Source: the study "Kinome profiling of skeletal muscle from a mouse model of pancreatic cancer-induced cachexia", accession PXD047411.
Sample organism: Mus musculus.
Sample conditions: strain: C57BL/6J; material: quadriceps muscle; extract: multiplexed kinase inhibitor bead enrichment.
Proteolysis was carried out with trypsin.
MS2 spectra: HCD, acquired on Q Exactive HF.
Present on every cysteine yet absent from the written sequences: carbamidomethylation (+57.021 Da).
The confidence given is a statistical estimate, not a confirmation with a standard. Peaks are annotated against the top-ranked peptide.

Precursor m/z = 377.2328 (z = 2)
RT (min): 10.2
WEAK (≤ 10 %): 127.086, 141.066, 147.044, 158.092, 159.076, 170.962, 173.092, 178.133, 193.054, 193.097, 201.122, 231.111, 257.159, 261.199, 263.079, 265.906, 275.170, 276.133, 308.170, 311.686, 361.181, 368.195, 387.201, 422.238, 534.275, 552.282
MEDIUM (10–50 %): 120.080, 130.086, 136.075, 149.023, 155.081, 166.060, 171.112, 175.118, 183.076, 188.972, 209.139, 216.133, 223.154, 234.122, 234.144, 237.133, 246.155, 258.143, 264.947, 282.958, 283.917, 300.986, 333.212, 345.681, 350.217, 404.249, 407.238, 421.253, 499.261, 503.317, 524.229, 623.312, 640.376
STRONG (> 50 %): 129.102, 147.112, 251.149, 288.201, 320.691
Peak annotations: [(147.112, "y1+"), (234.144, "y2+"), (333.212, "y3+"), (404.249, "y4+"), (503.317, "y5+"), (640.376, "y6+"), (320.691, "y6++"), (251.149, "b2+"), (350.217, "b3+"), (421.253, "b4+"), (129.102, "y1-H2O+"), (130.086, "y1-NH3+"), (216.133, "y2-H2O+"), (311.686, "y6-H2O++"), (223.154, "a2+"), (258.143, "int(AVS)"), (308.170, "int(HVA)"), (407.238, "int(HVAV)")]
Candidate peptides:
1. IHVAVSK, very high
Mods: none | Molecular formula: C34H60N10O9 | Mass error: -4.5 ppm | Bonds covered: 6 of 6 | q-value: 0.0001 | Protein: Titin (Ttn, A2ASS6) | Organism: Mus musculus | Measured neutral mass: 752.451 Da | Order not shown by the fragments: none